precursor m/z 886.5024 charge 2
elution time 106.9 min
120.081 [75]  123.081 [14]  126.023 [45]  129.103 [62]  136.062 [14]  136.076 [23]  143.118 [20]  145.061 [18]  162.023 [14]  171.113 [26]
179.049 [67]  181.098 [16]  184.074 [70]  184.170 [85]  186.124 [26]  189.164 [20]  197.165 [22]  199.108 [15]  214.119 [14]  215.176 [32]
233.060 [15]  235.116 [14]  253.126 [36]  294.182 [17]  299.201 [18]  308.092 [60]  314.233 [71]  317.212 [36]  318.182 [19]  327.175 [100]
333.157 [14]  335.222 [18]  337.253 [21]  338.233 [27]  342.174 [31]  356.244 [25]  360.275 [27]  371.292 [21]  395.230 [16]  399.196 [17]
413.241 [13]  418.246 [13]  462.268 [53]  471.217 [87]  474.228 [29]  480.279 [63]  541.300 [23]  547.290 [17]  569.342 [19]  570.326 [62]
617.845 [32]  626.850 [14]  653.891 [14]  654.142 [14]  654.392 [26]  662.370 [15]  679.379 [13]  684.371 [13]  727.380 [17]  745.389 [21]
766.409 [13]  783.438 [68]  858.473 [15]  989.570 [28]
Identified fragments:
989.57 y10
214.12 b2 +NV
569.34 b5 +KQV
684.37 b6 +D
783.44 b7 +V
626.85 b12++
662.37 b13++ +A
766.41 b7-NH3
617.85 b12-H2O++
186.12 a2
120.08 imm. F
Ranked matches:
1. NVKQVDVPTLTGAFGIL [very likely]
PTMs: none | Monoisotopic mass: 1770.9880 Da | Precursor error: +1.3 ppm | Matched intensity: 16% | From protein: ATP synthase F(1) complex subunit delta, mitochondrial (Atp5f1d, Q9D3D9) | Species: Mus musculus | Observed mass: 1770.990 Da | Order not fixed by the main ion series: N1-V2, K3-V5, P8-G12, F14-L17

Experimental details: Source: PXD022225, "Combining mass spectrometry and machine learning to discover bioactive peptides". Sample species: Mus musculus. These peptides were analyzed without prior protease digestion. Acquired with HCD fragmentation.